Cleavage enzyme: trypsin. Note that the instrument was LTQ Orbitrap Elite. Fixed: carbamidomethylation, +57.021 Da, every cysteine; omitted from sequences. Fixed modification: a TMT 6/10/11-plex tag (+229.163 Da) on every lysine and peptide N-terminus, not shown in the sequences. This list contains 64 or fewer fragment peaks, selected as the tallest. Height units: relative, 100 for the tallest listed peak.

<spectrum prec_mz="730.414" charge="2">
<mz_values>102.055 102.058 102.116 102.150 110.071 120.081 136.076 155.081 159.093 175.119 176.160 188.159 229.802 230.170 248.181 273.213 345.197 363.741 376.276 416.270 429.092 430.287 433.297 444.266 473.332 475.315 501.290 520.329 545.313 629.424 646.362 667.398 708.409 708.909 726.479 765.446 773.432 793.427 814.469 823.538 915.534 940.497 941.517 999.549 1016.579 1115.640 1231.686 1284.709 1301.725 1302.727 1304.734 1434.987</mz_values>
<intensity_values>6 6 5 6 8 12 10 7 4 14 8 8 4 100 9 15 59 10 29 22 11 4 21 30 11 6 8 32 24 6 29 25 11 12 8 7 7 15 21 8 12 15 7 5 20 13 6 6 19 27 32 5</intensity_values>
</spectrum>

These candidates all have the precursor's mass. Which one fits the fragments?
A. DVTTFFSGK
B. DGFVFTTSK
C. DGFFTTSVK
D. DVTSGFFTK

Answer: A
The b and y ions that match come to 12 for A, 3 for B, 3 for C and 6 for D.

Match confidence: 0.99
Peak annotations: F immonium (120.08) | whole tag (230.17) | b1 (345.20) | y1 (376.28) | a2 (416.27) | y2 (433.30) | b2 (444.27) | y3 (520.33) | b3 (545.31) | b4 (646.36) | y4 (667.40) | b5 (793.43) | y5 (814.47) | b6 (940.50) | y8 (1115.64)